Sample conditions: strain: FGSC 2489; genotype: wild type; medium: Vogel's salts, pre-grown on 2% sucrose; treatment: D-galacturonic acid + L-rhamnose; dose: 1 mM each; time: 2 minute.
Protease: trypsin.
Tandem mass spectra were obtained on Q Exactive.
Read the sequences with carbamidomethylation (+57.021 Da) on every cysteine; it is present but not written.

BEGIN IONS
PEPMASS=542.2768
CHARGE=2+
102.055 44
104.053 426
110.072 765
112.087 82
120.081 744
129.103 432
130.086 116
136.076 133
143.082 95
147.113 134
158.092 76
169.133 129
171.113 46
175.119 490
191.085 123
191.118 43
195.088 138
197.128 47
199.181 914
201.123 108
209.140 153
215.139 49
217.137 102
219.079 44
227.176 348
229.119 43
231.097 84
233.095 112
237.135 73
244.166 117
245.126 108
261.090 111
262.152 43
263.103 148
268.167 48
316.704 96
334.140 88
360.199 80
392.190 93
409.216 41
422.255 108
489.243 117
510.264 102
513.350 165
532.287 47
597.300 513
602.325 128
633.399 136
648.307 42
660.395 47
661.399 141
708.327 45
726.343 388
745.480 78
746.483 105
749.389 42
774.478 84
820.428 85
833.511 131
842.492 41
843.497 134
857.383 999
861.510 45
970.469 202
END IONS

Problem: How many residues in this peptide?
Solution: 9 residues.

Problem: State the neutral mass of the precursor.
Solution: First m/z − 1.00728, then × 2: 1082.539 Da.

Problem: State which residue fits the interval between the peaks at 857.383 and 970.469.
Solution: Subtraction gives 113.086, which matches the residue mass of leucine or isoleucine (L/I) (113.084).

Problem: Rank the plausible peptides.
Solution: ILMESTFSR
Probability correct: 0.99
Competing matches: none found

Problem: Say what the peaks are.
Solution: y1 = 175.12 | y2 = 262.15 | y3 = 409.22 | y4 = 510.26 | y5 = 597.30 | y6 = 726.34 | y7 = 857.38 | y8 = 970.47 | b2 = 227.18 | y1-NH3 = 158.09 | y2-NH3 = 245.13 | y3-NH3 = 392.19 | y6-H2O = 708.33 | a2 = 199.18 | int(ME-CO) = 233.10 | int(ME) = 261.09 | imm. E = 102.06 | imm. M = 104.05 | imm. R-NH3 = 112.09 | imm. F = 120.08

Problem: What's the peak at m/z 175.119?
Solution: The m/z 175.119 peak is y1, meaning the last residue (R), charge 1+.

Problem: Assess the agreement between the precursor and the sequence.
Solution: That is an error of -3.7 ppm, since the calculated m/z is 542.2788.

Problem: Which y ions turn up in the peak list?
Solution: y1, y2, y3, y4, y5, y6, y7 and y8.

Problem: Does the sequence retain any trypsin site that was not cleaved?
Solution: No, none.